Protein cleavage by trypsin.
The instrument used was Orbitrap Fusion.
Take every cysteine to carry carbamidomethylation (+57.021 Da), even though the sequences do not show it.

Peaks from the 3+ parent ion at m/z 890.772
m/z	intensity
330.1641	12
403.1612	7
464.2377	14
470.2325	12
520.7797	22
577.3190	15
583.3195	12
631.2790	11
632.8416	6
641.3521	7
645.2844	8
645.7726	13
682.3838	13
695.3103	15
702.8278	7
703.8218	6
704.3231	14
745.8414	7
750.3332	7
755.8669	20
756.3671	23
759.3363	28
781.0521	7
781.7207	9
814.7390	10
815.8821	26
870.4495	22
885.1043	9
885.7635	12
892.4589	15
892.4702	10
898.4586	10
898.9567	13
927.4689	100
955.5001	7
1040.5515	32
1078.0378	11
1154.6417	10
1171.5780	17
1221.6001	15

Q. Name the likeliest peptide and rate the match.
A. DITWDMIHYDVQLIGGMVLHEGK
Certainty: firm, 99%

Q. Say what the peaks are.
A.
y4	470.2325
y5	583.3195
y6	682.3838
y8	870.4495
y9	927.4689
y9++	464.2377
y10	1040.5515
y10++	520.7797
y11++	577.3190
y12++	641.3521
y16++	898.4586
y19++	1078.0378
y20+++	781.0521
y21++	1221.6001
y21+++	814.7390
b3	330.1641
b5	631.2790
b10++	645.7726
b11++	695.3103
b12++	759.3363
b13++	815.8821
y12-NH3++	632.8416
b12-H2O++	750.3332
prec-NH3+++	885.1043
TWD internal	403.1612
y16++ iso1	898.9567